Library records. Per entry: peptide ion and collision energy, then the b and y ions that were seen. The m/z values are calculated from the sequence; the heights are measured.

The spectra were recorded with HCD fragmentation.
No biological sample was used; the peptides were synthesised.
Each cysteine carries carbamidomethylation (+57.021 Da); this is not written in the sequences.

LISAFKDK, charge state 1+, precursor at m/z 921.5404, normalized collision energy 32
    (227.175 170) = b2
    (262.140 110) = y2
    (385.245 250) = b4
    (390.235 850) = y3
    (532.313 410) = b5
    (537.303 720) = y4
    (608.340 320) = y5
    (660.408 250) = b6
    (695.372 920) = y6
    (775.435 1000) = b7

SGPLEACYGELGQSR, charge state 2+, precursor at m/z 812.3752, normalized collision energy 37
    (175.119 140) = y1
    (242.114 480) = b3
    (262.151 70) = y2
    (355.198 70) = b4
    (390.210 40) = y3
    (447.231 200) = y4
    (484.240 50) = b5
    (555.277 30) = b6
    (560.315 280) = y5
    (689.358 70) = y6
    (740.348 10) = y13²⁺
    (746.379 460) = y7
    (909.442 440) = y8
    (1069.473 660) = y9
    (1140.510 1000) = y10
    (1269.553 530) = y11
    (1382.637 110) = y12

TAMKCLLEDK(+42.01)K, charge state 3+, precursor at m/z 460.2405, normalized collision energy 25
    (147.113 40) = y1
    (173.092 310) = b2
    (296.633 20) = b5²⁺
    (317.218 290) = y2
    (337.690 70) = y5²⁺
    (353.175 70) = b6²⁺
    (409.717 30) = b7²⁺
    (432.245 170) = y3
    (474.238 10) = b8²⁺
    (538.294 190) = y8²⁺
    (561.288 750) = y4
    (592.258 110) = b5
    (603.815 1000) = y9²⁺
    (639.333 380) = y10²⁺
    (674.372 250) = y5
    (705.342 380) = b6
    (787.456 70) = y6
    (818.426 40) = b7
    (947.487 170) = y7
    (1075.582 10) = y8

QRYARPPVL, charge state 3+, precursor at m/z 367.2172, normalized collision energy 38
    (132.102 610) = y1
    (260.137 20) = b4²⁺
    (285.167 110) = b2
    (328.223 20) = y3
    (338.188 1000) = b5²⁺
    (386.714 960) = b6²⁺
    (435.241 120) = b7²⁺
    (448.230 70) = b3
    (519.267 190) = b4
    (675.369 130) = b5
    (869.474 30) = b7

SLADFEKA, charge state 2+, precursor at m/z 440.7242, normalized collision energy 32
    (201.123 880) = b2
    (218.150 820) = y2
    (272.160 60) = b3
    (347.193 210) = y3
    (397.208 20) = y7²⁺
    (494.261 350) = y4
    (609.288 360) = y5
    (680.325 1000) = y6
    (793.409 30) = y7

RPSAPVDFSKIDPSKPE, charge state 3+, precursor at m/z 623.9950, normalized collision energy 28
    (148.060 110) = y1
    (245.113 990) = y2
    (254.161 20) = b2
    (362.193 20) = b7²⁺
    (373.208 40) = y3
    (412.230 50) = b4
    (435.727 10) = b8²⁺
    (457.253 60) = y8²⁺
    (479.243 20) = b9²⁺
    (500.769 50) = y9²⁺
    (543.291 40) = b10²⁺
    (557.293 360) = y5
    (574.303 100) = y10²⁺
    (599.833 160) = b11²⁺
    (608.352 40) = b6
    (657.346 590) = b12²⁺
    (672.320 110) = y6
    (705.872 10) = b13²⁺
    (723.378 220) = b7
    (749.388 130) = b14²⁺
    (785.404 100) = y7
    (813.436 1000) = b15²⁺
    (857.438 30) = y16²⁺
    (870.447 80) = b8
    (913.499 30) = y8
    (957.479 130) = b9
    (1085.574 30) = b10
    (1198.658 10) = b11
    (1313.685 70) = b12

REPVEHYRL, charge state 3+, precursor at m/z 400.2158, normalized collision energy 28
    (286.151 774) = b2
    (288.203 97) = y2
    (294.666 677) = y4²⁺
    (359.188 97) = y5²⁺
    (374.690 226) = b6²⁺
    (383.204 581) = b3
    (451.266 1000) = y3
    (457.248 129) = y7²⁺
    (482.272 871) = b4
    (588.325 903) = y4
    (611.315 774) = b5
    (717.368 452) = y5
    (816.436 32) = y6

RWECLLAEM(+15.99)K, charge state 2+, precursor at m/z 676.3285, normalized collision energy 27
    (147.113 200) = y1
    (294.148 600) = y2
    (343.188 30) = b2
    (373.176 20) = b5²⁺
    (423.191 100) = y3
    (429.718 80) = b6²⁺
    (465.237 120) = b7²⁺
    (472.230 90) = b3
    (494.228 260) = y4
    (529.758 90) = b8²⁺
    (603.276 20) = b9²⁺
    (607.312 70) = y5
    (632.261 40) = b4
    (745.345 220) = b5
    (858.429 550) = b6
    (880.427 50) = y7
    (929.466 470) = b7
    (1058.509 1000) = b8
    (1195.549 30) = y9
    (1205.544 190) = b9

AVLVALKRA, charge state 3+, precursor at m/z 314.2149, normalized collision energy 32
    (171.113 80) = b2
    (244.171 30) = y4²⁺
    (246.156 50) = y2
    (279.690 150) = y5²⁺
    (329.224 70) = y6²⁺
    (374.251 160) = y3
    (385.766 50) = y7²⁺
    (487.335 450) = y4
    (558.372 1000) = y5
    (657.441 400) = y6
    (770.525 50) = y7

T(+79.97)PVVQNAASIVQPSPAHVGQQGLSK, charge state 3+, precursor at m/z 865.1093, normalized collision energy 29
    (147.113 210) = y1
    (234.145 120) = y2
    (279.074 80) = b2
    (378.142 190) = b3
    (404.250 90) = y4
    (561.307 230) = y11²⁺
    (653.349 700) = y13²⁺
    (717.389 370) = y7
    (766.913 240) = y15²⁺
    (816.457 170) = y8
    (823.455 90) = y16²⁺
    (866.971 250) = y17²⁺
    (902.489 260) = y18²⁺
    (938.008 230) = y19²⁺
    (953.516 130) = y9
    (995.029 400) = y20²⁺
    (1059.059 330) = y21²⁺
    (1108.593 650) = y22²⁺
    (1121.606 270) = y11
    (1208.638 130) = y12
    (1305.691 1000) = y13
    (1433.750 110) = y14

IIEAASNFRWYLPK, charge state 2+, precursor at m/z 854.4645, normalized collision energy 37
    (147.113 310) = y1
    (227.175 400) = b2
    (244.166 1000) = y2
    (356.218 150) = b3
    (846.436 50) = b8
    (1002.537 120) = b9
    (1123.605 80) = y8
    (1188.616 80) = b10
    (1210.637 350) = y9
    (1281.674 200) = y10
    (1351.679 220) = b11
    (1352.711 300) = y11
    (1464.763 210) = b12
    (1481.754 320) = y12

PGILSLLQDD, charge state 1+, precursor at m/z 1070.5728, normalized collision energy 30
    (134.045 30) = y1
    (155.081 290) = b2
    (268.166 1000) = b3
    (377.130 180) = y3
    (381.250 630) = b4
    (468.282 600) = b5
    (490.214 70) = y4
    (581.366 520) = b6
    (603.298 40) = y5
    (690.330 40) = y6
    (694.450 270) = b7
    (803.415 40) = y7
    (822.508 140) = b8
    (937.535 160) = b9